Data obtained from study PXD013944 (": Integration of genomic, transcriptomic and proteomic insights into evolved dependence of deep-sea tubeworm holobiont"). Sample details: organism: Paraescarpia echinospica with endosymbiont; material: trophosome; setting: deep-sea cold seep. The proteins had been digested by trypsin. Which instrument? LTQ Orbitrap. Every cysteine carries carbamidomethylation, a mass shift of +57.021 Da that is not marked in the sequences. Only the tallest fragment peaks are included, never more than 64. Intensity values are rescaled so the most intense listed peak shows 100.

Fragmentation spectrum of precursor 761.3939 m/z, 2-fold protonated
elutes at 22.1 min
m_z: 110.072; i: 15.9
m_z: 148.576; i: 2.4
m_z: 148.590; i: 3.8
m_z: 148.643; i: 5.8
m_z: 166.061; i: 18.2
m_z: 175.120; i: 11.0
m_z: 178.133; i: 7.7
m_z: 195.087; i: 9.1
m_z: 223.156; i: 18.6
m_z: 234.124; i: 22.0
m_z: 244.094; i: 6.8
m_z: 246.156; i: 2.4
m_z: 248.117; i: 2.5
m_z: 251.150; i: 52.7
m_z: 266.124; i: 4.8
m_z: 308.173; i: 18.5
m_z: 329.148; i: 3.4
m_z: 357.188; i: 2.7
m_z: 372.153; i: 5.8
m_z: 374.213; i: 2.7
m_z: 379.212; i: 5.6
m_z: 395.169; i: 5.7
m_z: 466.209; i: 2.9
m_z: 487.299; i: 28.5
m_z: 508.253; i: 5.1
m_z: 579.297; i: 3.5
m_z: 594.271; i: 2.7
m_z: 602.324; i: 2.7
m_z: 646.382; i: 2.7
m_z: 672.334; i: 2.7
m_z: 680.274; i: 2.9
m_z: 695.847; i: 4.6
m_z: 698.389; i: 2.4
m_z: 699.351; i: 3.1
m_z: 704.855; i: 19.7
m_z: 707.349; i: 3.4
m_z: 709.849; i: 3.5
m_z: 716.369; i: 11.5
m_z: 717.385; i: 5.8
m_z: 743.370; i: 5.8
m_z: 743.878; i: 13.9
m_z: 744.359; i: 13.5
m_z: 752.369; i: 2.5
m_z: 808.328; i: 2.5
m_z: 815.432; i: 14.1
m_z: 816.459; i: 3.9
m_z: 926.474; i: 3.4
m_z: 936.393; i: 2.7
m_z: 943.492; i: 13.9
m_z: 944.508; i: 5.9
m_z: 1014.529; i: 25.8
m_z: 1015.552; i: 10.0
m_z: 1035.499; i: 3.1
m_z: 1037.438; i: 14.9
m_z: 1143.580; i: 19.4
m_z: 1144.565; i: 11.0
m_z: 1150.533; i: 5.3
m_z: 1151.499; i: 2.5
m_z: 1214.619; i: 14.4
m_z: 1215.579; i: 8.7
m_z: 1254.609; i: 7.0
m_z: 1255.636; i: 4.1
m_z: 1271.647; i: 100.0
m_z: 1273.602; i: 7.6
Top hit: LHGAEAQVNDLQAR (prob. 99%)
Chemical formula: C63H104N22O22; Theoretical neutral mass: 1520.7696 Da; Share of listed intensity explained: 67%; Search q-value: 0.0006; Measured neutral mass: 1520.773 Da; Residues the ladder does not order: none
Fragment matches:
| m/z | ion |
|---|---|
| 110.072 | H immonium |
| 175.120 | y1 |
| 195.087 | int HG |
| 223.156 | a2 |
| 246.156 | y2 |
| 251.150 | b2 |
| 266.124 | int HGA |
| 308.173 | b3 |
| 329.148 | int EAQ |
| 357.188 | y3-NH3 |
| 374.213 | y3 |
| 379.212 | b4 |
| 395.169 | int HGAE |
| 487.299 | y4 |
| 508.253 | b5 |
| 579.297 | b6 |
| 602.324 | y5 |
| 695.847 | y13-H2O 2+ |
| 699.351 | y6-NH3 |
| 704.855 | y13 2+ |
| 707.349 | b7 |
| 716.369 | y6 |
| 815.432 | y7 |
| 926.474 | y8-NH3 |
| 943.492 | y8 |
| 1014.529 | y9 |
| 1035.499 | b10 |
| 1143.580 | y10 |
| 1214.619 | y11 |
| 1254.609 | y12-NH3 |
| 1271.647 | y12 |